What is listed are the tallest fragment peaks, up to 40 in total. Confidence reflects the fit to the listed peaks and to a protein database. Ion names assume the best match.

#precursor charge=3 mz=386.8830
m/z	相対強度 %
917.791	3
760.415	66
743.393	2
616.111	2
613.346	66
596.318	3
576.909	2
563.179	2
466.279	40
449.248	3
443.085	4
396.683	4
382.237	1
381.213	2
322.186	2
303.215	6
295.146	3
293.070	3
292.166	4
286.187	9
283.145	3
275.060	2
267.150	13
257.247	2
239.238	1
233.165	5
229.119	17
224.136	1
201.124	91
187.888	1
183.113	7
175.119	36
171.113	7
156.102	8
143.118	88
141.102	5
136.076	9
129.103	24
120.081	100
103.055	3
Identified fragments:
y1 +R: 175.119
y2 +K: 303.215
y3 +Y: 466.279
y4 +F: 613.346
y5 +F: 760.415
b2 +GL: 171.113
y2-NH3: 286.187
y3-NH3: 449.248
y4-NH3: 596.318
y5-NH3: 743.393
a2: 143.118
internal LD-CO: 201.124
internal LD: 229.119
internal FF-CO: 267.150
internal YK: 292.166
internal FF: 295.146
immonium F: 120.081
immonium Y: 136.076
Potential peptides: {"GLDLFFYKR": "99%"}
Monoisotopic mass: 1157.6233 Da
Bond coverage: 6 of 8
Source protein: TraB/GumN family protein (FUT82_10510, A0A0B7GUG8)
Location: 162-170

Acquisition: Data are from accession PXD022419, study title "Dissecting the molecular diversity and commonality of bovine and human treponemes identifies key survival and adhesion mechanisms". The sample: material: cell pellet. Proteins were subjected to digestion with trypsin. Mass spectrometer: Q Exactive.